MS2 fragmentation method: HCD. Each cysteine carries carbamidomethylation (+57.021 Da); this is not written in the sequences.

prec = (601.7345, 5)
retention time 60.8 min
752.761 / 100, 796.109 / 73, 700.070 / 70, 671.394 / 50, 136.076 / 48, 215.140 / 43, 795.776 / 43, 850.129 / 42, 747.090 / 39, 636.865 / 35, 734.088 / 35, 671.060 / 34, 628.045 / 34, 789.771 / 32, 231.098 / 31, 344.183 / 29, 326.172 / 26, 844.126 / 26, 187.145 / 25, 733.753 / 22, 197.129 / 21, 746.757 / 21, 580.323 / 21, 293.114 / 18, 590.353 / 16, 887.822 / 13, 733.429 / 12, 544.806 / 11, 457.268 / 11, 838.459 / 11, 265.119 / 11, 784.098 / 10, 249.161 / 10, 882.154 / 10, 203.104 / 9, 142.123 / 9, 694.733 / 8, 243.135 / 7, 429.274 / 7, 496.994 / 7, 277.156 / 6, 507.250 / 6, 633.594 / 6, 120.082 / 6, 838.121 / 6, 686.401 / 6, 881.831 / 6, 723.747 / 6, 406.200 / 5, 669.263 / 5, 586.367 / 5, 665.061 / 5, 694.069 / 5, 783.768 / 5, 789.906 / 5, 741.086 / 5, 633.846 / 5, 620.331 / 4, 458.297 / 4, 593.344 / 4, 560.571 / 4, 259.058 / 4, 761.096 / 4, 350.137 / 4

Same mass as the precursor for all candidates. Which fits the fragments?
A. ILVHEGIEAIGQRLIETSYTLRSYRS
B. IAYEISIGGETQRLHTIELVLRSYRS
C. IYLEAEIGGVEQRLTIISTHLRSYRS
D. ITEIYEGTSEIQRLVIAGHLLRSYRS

Option D: ITEIYEGTSEIQRLVIAGHLLRSYRS.

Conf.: confident, 99%
Ion assignments:
- 136.08: imm(Y)
- 187.15: a2+
- 197.13: b2-H2O+
- 203.10: TE-CO internal
- 215.14: b2+
- 231.10: TE internal
- 243.14: EI internal
- 249.16: IY-CO internal
- 265.12: YE-CO internal
- 277.16: IY internal
- 293.11: YE internal
- 326.17: b3-H2O+
- 344.18: b3+
- 350.14: YEG internal
- 406.20: EIY internal
- 429.27: a4+
- 457.27: b4+
- 507.25: TEIY internal
- 544.81: y9++
- 580.32: y10++
- 590.35: y15+++
- 620.33: b5+
- 628.05: y16+++
- 636.87: y11++
- 671.06: y17+++
- 671.39: y17+++ M+1
- 686.40: y12++
- 700.07: y18+++
- 733.75: y19+++
- 734.09: y19+++ M+1
- 752.76: y20+++
- 795.78: y21+++
- 796.11: y21+++ M+1
- 850.13: y22+++
- 887.82: y23+++